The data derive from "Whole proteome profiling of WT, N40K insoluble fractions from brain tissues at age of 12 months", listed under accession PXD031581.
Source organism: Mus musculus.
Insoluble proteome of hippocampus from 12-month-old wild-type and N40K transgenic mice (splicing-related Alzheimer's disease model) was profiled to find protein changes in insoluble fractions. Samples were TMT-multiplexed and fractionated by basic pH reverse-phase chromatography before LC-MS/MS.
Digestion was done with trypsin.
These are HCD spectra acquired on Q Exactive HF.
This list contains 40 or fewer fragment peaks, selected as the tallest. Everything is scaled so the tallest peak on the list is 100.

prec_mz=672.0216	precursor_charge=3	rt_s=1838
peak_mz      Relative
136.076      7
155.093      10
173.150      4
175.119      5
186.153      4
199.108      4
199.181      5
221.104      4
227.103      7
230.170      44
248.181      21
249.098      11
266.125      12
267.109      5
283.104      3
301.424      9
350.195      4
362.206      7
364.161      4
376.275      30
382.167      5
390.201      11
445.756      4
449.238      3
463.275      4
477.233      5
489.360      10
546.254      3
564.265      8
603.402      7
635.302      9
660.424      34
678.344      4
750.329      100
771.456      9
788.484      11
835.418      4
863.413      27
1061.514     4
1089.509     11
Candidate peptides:
- [+229.1629]-C[+57.0215]SSADLPEHQGNLK[+229.1629] - 99%
Chemical formula: C79[13C]8H142N22[15N]2O28S | Mass error: +3.7 ppm | Explained intensity: 81% | Bonds covered: 12 of 13 | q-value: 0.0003 | Protein match: Disabled homolog 2-interacting protein (Dab2ip, Q3UHC7) | Neutral mass: 2013.043 Da | Order taken from the database: P7-E8
Peak assignments: 199.108 is int. PE-CO | 227.103 is int. PE | 230.170 is intact tag | 249.098 is int. EH-H2O | 266.125 is int. HQ | 267.109 is int. EH | 362.206 is a1 | 364.161 is int. PEH | 376.275 is y1 | 390.201 is b1 | 449.238 is a2 | 463.275 is y6^2 | 477.233 is b2 | 489.360 is y2 | 546.254 is b3-H2O | 564.265 is b3 | 603.402 is y3 | 635.302 is b4 | 660.424 is y4 | 750.329 is b5 | 771.456 is y5-NH3 | 788.484 is y5 | 835.418 is a6 | 863.413 is b6 | 1061.514 is a8 | 1089.509 is b8